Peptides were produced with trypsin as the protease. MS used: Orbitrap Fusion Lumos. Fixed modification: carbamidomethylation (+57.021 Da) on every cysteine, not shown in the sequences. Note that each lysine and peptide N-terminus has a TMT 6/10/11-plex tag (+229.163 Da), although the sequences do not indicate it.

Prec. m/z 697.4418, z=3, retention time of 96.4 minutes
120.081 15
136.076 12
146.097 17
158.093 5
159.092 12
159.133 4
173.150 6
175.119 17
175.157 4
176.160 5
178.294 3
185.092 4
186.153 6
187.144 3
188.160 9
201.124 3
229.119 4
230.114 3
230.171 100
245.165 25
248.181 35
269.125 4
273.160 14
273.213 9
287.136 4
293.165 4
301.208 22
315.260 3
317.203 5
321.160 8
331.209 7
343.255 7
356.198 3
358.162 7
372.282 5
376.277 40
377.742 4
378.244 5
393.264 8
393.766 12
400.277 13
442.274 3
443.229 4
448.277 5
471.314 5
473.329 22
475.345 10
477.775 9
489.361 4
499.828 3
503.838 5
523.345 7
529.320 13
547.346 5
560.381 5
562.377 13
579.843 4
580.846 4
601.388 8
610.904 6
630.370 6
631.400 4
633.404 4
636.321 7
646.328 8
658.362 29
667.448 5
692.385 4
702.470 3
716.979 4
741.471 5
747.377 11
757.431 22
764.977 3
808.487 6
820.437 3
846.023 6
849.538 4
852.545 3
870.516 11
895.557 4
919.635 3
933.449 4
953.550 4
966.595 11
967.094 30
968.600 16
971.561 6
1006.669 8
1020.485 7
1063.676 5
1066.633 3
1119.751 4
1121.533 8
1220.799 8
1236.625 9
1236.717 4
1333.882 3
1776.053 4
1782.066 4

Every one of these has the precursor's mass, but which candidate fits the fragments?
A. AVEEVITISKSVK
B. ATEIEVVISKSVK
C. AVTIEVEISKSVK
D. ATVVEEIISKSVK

Option A: AVEEVITISKSVK. Series b and y, matched ions: 24 for A, 13 for B, 15 for C and 13 for D.

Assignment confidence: confident
Ions assigned: 230.171 [tag ion] | 273.213 [a1] | 301.208 [b1] | 358.162 [internal VEE] | 372.282 [a2] | 376.277 [y1] | 400.277 [b2] | 475.345 [y2] | 503.838 [y5++] | 529.320 [b3] | 560.381 [y6++] | 562.377 [y3] | 610.904 [y7++] | 630.370 [a4] | 631.400 [internal SKSV] | 658.362 [b4] | 667.448 [y8++] | 716.979 [y9++] | 757.431 [b5] | 764.977 [b10++] | 808.487 [b11++] | 846.023 [y11++] | 870.516 [b6] | 895.557 [y12++] | 919.635 [y4] | 953.550 [b7-H2O] | 971.561 [b7] | 1006.669 [y5] | 1066.633 [b8-H2O] | 1119.751 [y6] | 1220.799 [y7] | 1333.882 [y8]